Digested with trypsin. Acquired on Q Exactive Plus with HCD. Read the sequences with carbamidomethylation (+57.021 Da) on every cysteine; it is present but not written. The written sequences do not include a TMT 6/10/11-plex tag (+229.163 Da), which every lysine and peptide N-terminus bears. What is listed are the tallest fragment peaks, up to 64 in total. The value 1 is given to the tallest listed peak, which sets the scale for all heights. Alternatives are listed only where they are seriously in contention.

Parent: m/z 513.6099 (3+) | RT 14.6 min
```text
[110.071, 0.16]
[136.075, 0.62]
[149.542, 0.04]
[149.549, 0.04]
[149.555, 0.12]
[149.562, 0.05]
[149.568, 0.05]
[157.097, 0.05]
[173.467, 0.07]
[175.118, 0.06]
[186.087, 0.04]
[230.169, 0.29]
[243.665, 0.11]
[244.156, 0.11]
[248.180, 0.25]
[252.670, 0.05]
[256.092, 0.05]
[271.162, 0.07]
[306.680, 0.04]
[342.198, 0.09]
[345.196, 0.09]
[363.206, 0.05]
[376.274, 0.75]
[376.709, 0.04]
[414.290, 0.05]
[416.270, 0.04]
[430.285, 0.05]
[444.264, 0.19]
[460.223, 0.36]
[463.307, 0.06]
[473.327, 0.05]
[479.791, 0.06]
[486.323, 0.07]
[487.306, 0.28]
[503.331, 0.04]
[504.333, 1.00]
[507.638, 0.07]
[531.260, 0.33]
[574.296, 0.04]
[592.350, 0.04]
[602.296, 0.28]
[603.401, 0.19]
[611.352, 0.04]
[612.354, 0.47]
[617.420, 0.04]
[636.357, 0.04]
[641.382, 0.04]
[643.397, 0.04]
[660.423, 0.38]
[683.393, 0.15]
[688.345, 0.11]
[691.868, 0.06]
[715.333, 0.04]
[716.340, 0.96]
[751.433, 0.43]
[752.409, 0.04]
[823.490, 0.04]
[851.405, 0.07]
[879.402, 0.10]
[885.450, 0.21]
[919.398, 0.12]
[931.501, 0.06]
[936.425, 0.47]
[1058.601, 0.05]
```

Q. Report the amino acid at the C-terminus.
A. Lysine (K)

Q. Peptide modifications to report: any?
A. Yes - deamidation on N2.

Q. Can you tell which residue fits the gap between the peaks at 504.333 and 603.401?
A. The residue matching the gap of 99.068 is valine (V), residue mass 99.068.

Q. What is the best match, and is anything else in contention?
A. DN(+0.98)AANYGVQK (almost certain)

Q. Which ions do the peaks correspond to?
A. 136.075: immonium Y; 157.097: internal GV; 186.087: internal AN; 230.169: whole tag; 244.156: y(2)-NH3++; 252.670: y(2)++; 345.196: b(1); 376.274: y(1); 460.223: b(2); 486.323: y(2)-H2O; 487.306: y(2)-NH3; 504.333: y(2); 531.260: b(3); 602.296: b(4); 603.401: y(3); 643.397: y(4)-NH3; 660.423: y(4); 688.345: a(5); 716.340: b(5); 823.490: y(5); 851.405: a(6); 879.402: b(6); 919.398: b(7)-NH3; 936.425: b(7)

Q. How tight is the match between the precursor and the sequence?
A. The theoretical value, m/z 513.6120, yields a relative error of -4.1 ppm.

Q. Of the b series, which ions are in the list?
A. b1, b2, b3, b4, b5, b6 and b7.

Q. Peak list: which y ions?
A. y1, y2, y3, y4 and y5.